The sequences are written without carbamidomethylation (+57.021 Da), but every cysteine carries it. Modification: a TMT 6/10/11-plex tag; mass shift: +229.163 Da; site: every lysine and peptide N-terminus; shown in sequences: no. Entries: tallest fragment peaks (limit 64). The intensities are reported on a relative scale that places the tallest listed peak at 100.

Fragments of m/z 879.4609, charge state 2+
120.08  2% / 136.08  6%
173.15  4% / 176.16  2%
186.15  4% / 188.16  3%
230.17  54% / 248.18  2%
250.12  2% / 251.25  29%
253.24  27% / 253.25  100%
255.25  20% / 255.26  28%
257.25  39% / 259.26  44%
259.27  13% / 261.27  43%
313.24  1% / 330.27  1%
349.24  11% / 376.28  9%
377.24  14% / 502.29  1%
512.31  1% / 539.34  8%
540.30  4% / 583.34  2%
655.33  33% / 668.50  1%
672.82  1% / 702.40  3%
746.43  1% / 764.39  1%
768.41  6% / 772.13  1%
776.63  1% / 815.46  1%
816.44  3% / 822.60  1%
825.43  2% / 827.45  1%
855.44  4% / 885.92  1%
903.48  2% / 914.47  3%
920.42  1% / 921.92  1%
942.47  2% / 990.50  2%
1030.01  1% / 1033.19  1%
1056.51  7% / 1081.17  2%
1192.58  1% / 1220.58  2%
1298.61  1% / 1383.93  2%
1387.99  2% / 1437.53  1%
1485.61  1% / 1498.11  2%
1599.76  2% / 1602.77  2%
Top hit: FYDLSSNYYK, probability 99%
Calculated monoisotopic mass: 1756.9078 Da
Error: -0.3 ppm
Intensity explained: 30%
Backbone bonds with an ion: 9 of 9
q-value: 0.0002
Residues whose order the peaks leave open: none
What each peak is: immonium F at 120.08 | immonium Y at 136.08 | tag ion at 230.17 | a1 at 349.24 | y1 at 376.28 | b1 at 377.24 | a2 at 512.31 | y2 at 539.34 | b2 at 540.30 | b3 at 655.33 | y3 at 702.40 | b4 at 768.41 | y4 at 816.44 | a5 at 827.45 | b5 at 855.44 | y5 at 903.48 | a6 at 914.47 | b6 at 942.47 | y6 at 990.50 | b7 at 1056.51

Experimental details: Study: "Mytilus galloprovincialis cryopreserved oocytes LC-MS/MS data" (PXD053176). Sample species: Mytilus galloprovincialis. Sample conditions: material: oocytes; multiplexed conditions: seawater control, DMSO 1.5 M, ethylene glycol 1.5 M, each cryoprotectant with flash freezing or monitored slow freezing; fraction: 5. For digestion, trypsin was used. Tandem mass spectra were obtained on LTQ Orbitrap Elite.